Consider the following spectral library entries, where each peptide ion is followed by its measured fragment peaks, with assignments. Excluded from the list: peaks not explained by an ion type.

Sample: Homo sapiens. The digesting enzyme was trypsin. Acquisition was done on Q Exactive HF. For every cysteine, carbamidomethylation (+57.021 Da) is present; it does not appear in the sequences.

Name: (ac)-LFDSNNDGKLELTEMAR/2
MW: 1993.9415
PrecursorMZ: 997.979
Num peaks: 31
120.08 9 F immonium
128.11 78 a1
175.12 31 y1
275.18 47 a2
285.16 44 b2-H2O
303.17 11 b2
377.20 36 y3
418.20 37 b3
505.23 6 b4
506.24 23 y4
607.29 57 y5
688.84 9 y12^2
720.37 65 y6
745.86 8 y13^2
789.38 46 y14^2
846.90 9 y15^2
849.41 70 y7
920.43 10 y16^2
962.50 100 y8
988.97 99 parent-H2O^2
1090.59 8 y9
1147.61 79 y10
1262.64 36 y11
1358.68 6 y12-H2O
1359.67 6 y12-NH3
1376.67 23 y12
1490.71 9 y13
1560.71 9 y14-NH3
1577.74 10 y14
1675.74 19 y15-NH3
1692.76 38 y15
Certainty: 0.85